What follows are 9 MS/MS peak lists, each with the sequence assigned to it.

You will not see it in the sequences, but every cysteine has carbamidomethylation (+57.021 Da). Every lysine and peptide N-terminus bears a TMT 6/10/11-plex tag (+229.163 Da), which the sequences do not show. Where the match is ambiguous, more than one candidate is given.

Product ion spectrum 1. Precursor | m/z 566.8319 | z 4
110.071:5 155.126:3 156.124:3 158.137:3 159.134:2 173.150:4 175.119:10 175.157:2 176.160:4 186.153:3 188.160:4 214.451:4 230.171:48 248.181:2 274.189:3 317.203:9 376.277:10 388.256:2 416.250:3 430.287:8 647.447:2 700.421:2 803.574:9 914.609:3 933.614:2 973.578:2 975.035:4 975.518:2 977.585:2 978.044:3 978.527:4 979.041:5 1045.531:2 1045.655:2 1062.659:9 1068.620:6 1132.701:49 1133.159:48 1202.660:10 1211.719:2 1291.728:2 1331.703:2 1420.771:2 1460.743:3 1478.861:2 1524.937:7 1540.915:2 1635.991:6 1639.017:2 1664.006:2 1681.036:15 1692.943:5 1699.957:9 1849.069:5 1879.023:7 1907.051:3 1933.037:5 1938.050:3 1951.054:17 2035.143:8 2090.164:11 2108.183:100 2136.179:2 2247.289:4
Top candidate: WAKENDEEAKK
P(correct): 90%
Competing matches: none
Fragment ions: 376.277 y1+, 933.614 y4+, 1062.659 y5+, 1291.728 y7+, 1420.771 y8+, 1849.069 y10+, 416.250 b1+, 1202.660 b6+, 1331.703 b7+, 1460.743 b8+, 388.256 a1+, 230.171 cleaved tag

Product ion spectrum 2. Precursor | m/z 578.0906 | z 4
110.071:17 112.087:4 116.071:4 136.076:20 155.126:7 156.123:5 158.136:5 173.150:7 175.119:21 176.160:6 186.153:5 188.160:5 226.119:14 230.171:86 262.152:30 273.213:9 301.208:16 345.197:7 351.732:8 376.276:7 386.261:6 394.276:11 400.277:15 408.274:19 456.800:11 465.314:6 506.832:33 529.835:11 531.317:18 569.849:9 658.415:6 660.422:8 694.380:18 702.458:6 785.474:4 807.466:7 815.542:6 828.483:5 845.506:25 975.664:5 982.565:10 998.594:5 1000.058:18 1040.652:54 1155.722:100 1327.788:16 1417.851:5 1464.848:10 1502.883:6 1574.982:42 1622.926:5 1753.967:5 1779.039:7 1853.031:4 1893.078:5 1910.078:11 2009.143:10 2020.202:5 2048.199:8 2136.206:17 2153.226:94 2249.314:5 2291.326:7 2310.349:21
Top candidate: AVMYLYKHPKESR
P(correct): 99%
Competing matches: none
Fragment ions: 175.119 y1+, 262.152 y2+, 845.506 y5+, 982.565 y6+, 1502.883 y8+, 1779.039 y10+, 1910.078 y11+, 2009.143 y12+, 301.208 b1+, 400.277 b2+, 531.317 b3+, 694.380 b4+, 807.466 b5+, 1327.788 b7+, 1464.848 b8+, 2048.199 b11+, 828.483 y5-NH3+, 273.213 a1+, 2020.202 a11+, 110.071 Imm-H, 112.087 Imm-R-NH3, 136.076 Imm-Y, 230.171 cleaved tag

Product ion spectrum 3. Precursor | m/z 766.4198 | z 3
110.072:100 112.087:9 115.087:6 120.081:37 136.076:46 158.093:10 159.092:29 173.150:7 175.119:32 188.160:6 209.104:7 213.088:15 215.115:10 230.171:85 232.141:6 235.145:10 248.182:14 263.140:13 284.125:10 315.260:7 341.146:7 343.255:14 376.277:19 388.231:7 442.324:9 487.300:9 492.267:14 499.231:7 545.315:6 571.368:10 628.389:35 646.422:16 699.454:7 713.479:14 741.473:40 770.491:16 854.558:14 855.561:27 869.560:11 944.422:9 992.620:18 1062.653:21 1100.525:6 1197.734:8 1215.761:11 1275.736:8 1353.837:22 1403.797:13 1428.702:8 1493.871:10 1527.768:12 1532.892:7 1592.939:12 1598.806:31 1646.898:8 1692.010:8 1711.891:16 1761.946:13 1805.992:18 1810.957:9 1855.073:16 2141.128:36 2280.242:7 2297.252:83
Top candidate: FDSSYDRNTLVAIVVGVGR
P(correct): 99%
Competing matches: none
Fragment ions: 175.119 y1+, 232.141 y2+, 388.231 y4+, 487.300 y5+, 699.454 y7+, 770.491 y8+, 869.560 y9+, 1197.734 y12+, 1353.837 y13+, 1805.992 y17+, 492.267 b2+, 944.422 b6+, 1100.525 b7+, 1428.702 b10+, 1527.768 b11+, 1598.806 b12+, 1711.891 b13+, 1810.957 b14+, 158.093 y1-NH3+, 215.115 y2-NH3+, 2297.252 parent+, 112.087 Imm-R-NH3, 120.081 Imm-F, 136.076 Imm-Y, 230.171 cleaved tag

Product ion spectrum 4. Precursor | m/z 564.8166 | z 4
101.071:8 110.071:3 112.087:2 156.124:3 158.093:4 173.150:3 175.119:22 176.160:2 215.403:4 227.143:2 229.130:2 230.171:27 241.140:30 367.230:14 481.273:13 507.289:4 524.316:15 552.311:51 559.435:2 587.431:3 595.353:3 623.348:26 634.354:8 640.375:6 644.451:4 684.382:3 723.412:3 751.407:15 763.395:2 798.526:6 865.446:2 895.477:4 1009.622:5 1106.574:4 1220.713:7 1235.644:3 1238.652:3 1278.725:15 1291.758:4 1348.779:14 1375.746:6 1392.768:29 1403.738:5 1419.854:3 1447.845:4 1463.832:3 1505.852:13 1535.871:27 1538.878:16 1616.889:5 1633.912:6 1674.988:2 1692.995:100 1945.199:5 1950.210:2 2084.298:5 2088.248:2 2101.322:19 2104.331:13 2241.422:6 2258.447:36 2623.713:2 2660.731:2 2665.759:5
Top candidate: HNAAQINGKTESSSVVR
P(correct): 99%
Competing matches: none
Fragment ions: 175.119 y1+, 634.354 y6+, 763.395 y7+, 1278.725 y10+, 1392.768 y11+, 1505.852 y12+, 1633.912 y13+, 367.230 b1+, 481.273 b2+, 241.140 b2++, 552.311 b3+, 623.348 b4+, 751.407 b5+, 158.093 y1-NH3+, 1375.746 y11-NH3+, 1616.889 y13-NH3+, 524.316 a3+, 595.353 a4+, 723.412 a5+, 101.071 Imm-Q, 110.071 Imm-H, 112.087 Imm-R-NH3, 230.171 cleaved tag

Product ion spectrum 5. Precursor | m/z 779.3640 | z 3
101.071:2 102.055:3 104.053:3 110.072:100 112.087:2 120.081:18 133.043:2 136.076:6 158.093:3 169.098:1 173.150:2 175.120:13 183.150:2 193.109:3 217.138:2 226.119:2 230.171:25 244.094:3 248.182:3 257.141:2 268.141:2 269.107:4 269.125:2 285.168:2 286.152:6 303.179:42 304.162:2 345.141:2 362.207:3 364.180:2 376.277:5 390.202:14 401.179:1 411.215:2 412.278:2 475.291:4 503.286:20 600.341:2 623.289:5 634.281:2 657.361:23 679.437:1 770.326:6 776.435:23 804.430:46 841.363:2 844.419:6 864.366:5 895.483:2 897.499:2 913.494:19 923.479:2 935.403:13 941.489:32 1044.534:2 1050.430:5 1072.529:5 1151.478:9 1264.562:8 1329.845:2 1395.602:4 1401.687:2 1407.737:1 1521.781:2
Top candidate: CLPGFHMLTDAGCTQDQR
P(correct): 99%
Competing matches: none
Fragment ions: 175.120 y1+, 303.179 y2+, 864.366 y7+, 935.403 y8+, 1050.430 y9+, 1151.478 y10+, 1264.562 y11+, 1395.602 y12+, 390.202 b1+, 503.286 b2+, 600.341 b3+, 657.361 b4+, 804.430 b5+, 941.489 b6+, 1072.529 b7+, 1401.687 b10+, 158.093 y1-NH3+, 285.168 y2-H2O+, 286.152 y2-NH3+, 401.179 y3-NH3+, 923.479 b6-H2O+, 362.207 a1+, 475.291 a2+, 776.435 a5+, 913.494 a6+, 1044.534 a7+, 244.094 internal QD, 269.107 internal HM, 345.141 internal TQD, 101.071 Imm-Q, 104.053 Imm-M, 110.072 Imm-H, 112.087 Imm-R-NH3, 120.081 Imm-F, 133.043 Imm-C(cam), 230.171 cleaved tag

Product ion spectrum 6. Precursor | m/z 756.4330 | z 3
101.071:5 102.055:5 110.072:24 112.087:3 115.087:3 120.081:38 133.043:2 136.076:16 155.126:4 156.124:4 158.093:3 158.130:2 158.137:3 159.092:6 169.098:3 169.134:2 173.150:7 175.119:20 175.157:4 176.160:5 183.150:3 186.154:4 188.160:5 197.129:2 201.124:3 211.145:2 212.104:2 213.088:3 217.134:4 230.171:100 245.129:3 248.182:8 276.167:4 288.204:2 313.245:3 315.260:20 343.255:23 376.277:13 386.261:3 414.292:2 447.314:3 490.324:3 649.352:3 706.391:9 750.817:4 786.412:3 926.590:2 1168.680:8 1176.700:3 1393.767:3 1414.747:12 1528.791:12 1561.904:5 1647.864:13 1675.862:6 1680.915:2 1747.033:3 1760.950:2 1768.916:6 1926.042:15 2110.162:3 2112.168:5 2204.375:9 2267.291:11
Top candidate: LPFSTVSKQDLAAFER
P(correct): 90%
Competing matches: none
Fragment ions: 175.119 y1+, 706.391 y6+, 1393.767 y10+, 1680.915 y13+, 343.255 b1+, 1561.904 b10+, 158.093 y1-NH3+, 315.260 a1+, 2267.291 parent+, 101.071 Imm-Q, 102.055 Imm-E, 112.087 Imm-R-NH3, 120.081 Imm-F, 230.171 cleaved tag

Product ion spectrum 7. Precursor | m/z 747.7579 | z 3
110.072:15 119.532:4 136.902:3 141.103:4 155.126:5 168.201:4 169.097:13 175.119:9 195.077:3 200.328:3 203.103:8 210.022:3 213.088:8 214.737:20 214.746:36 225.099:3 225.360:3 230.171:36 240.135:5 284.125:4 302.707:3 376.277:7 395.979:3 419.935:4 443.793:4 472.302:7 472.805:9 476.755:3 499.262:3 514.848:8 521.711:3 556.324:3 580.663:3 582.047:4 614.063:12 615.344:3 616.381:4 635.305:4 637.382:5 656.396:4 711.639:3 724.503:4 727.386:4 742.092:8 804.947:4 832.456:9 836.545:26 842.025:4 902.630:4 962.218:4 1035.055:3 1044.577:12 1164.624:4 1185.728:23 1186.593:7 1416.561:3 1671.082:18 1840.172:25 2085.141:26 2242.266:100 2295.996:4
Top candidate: EKVAGIESHSELQISR
P(correct): 90%
Competing matches: none
Fragment ions: 175.119 y1+, 616.381 y5+, 832.456 y7+, 443.793 b4++, 472.302 b5++, 1185.728 b7+, 742.092 parent-NH3+++, 110.072 Imm-H, 230.171 cleaved tag

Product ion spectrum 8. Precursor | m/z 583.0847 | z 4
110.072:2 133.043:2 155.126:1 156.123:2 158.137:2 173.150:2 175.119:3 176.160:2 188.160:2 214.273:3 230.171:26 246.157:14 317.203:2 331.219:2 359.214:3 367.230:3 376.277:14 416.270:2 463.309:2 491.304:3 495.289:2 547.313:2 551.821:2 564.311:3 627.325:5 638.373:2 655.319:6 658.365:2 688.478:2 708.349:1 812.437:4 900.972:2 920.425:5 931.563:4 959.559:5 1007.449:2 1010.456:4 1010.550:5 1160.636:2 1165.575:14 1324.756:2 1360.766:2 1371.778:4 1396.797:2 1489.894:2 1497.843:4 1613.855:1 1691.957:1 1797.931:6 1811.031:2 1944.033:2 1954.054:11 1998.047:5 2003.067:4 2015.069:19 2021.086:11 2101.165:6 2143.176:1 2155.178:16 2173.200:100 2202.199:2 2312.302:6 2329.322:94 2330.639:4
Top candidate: EKNESNKSSFDK
P(correct): 90%
Competing matches: none
Fragment ions: 376.277 y1+, 491.304 y2+, 246.157 y2++, 638.373 y3+, 812.437 y5+, 1613.855 y10+, 359.214 b1+, 959.559 b4+, 1160.636 b6+, 1691.957 b9+, 1954.054 b11+, 331.219 a1+, 688.478 a2+, 931.563 a4+, 2329.322 parent+, 230.171 cleaved tag

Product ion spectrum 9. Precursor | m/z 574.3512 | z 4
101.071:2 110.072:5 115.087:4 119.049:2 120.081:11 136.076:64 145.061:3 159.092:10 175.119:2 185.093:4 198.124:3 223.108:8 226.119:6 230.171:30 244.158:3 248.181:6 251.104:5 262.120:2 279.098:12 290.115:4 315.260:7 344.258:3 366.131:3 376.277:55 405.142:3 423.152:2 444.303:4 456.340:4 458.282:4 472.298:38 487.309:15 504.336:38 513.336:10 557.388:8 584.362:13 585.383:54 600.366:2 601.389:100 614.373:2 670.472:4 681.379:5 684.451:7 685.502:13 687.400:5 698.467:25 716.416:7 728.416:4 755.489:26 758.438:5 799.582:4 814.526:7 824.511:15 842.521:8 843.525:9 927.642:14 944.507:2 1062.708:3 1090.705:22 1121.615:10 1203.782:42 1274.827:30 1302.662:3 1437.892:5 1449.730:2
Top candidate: KVIQYLAYVASSHK
P(correct): 99%
Competing matches: none
Fragment ions: 376.277 y1+, 513.336 y2+, 600.366 y3+, 687.400 y4+, 758.438 y5+, 799.582 b3+, 927.642 b4+, 1090.705 b5+, 1203.782 b6+, 1274.827 b7+, 1437.892 b8+, 1062.708 a5+, 101.071 Imm-Q, 110.072 Imm-H, 136.076 Imm-Y, 230.171 cleaved tag

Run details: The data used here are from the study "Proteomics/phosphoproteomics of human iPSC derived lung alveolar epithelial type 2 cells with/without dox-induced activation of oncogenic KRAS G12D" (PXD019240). The sample material stems from Homo sapiens. Tryptic digestion, TMT 10-plex labelling of eight samples, pooling, basic reversed-phase HPLC into 12 fractions; each fraction analysed directly for proteome and after phosphopeptide enrichment; HCD on Q Exactive HF-X; MaxQuant/Andromeda peak lists. Digestion was done with trypsin. The mass spectrometer used for acquisition was Q Exactive HF-X. Charge deconvolution was applied to those fragments whose charge was readable.